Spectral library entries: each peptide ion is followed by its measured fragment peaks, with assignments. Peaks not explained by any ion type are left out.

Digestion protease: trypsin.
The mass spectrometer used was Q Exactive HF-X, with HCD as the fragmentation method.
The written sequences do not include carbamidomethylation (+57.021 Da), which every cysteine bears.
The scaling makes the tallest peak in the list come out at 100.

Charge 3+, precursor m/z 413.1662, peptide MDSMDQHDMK
```
104.055 : 93% [Imm-M]
110.073 : 38% [Imm-H]
129.104 : 100% [y1-H2O]
130.088 : 21% [y1-NH3]
147.115 : 39% [y1]
219.082 : 15% [a2]
247.078 : 13% [b2]
278.157 : 32% [y2]
496.201 : 11% [y8++]
512.244 : 18% [y4-H2O]
530.242 : 10% [y4]
553.726 : 12% [y9++]
658.302 : 7% [y5]
773.333 : 24% [y6]
```
Posterior probability: 0.99

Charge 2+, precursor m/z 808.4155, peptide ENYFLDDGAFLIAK
```
102.057 : 15% [a1]
120.083 : 44% [Imm-F]
129.104 : 15% [y1-H2O]
130.088 : 8% [y1-NH3]
136.078 : 83% [Imm-Y]
147.115 : 19% [y1]
200.142 : 9% [y2-H2O]
201.127 : 9% [y2-NH3]
216.101 : 10% [a2]
218.153 : 41% [y2]
226.085 : 41% [b2-H2O]
233.168 : 8% [FL-CO internal]
244.096 : 100% [b2]
261.164 : 8% [FL internal]
283.148 : 16% [YF-CO internal]
311.143 : 14% [YF internal]
331.238 : 21% [y3]
389.151 : 58% [b3-H2O]
391.165 : 7% [DGAF internal]
407.162 : 47% [b3]
444.325 : 15% [y4]
536.223 : 15% [b4-H2O]
537.211 : 8% [b4-NH3]
554.230 : 7% [b4]
591.395 : 11% [y5]
719.459 : 18% [y7]
834.482 : 23% [y8]
949.512 : 68% [y9]
1062.597 : 70% [y10]
1209.667 : 34% [y11]
1372.743 : 10% [y12]
1373.747 : 11% [y12 iso1]
```
Posterior probability: 0.99